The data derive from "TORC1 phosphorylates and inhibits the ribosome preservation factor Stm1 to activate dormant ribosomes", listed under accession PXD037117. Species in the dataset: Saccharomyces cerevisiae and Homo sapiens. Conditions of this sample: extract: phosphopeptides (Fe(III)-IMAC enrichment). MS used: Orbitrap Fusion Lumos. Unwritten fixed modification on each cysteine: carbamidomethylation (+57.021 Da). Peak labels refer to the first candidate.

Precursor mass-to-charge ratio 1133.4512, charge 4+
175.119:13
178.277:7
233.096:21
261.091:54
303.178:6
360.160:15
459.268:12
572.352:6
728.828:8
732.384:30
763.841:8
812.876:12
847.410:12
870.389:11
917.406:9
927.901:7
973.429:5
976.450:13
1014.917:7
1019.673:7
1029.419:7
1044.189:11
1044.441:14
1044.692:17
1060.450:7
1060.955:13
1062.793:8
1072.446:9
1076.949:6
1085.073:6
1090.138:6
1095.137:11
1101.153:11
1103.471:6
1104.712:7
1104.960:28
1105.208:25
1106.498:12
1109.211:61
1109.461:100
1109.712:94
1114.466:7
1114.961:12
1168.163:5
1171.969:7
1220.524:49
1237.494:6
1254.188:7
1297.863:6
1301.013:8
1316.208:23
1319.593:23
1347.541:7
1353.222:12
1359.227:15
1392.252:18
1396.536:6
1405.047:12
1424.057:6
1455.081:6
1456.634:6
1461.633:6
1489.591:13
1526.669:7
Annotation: 175.119 = y1; 233.096 = a2; 261.091 = b2; 303.178 = y2; 360.160 = b3; 459.268 = y4; 572.352 = y5; 728.828 = y12²⁺; 732.384 = y6; 812.876 = y14-H3PO4²⁺; 847.410 = y7; 870.389 = y15-H3PO4²⁺; 927.901 = y16-H3PO4²⁺; 976.450 = y8; 1103.471 = b18²⁺; 1114.466 = y19-H3PO4²⁺; 1114.961 = y19-H3PO4²⁺ iso1; 1171.969 = y20-H3PO4²⁺; 1220.524 = y10; 1301.013 = y22-H3PO4²⁺; 1319.593 = y11; 1347.541 = b22²⁺; 1396.536 = b23-NH3²⁺; 1405.047 = b23²⁺
Peptide: MEVQGEEEKREDKEDEEDEEDDDVS(+79.97)HVDEEDCLGVQR, secure
Modifications: phosphorylation on S25 | Calculated monoisotopic mass: 4529.7756 Da | Precursor neutral mass: 4529.776 Da | Order not shown by the fragments: M1-E2, Q4-D18, E19-D22, V24-S25, D28-E29, G34-V35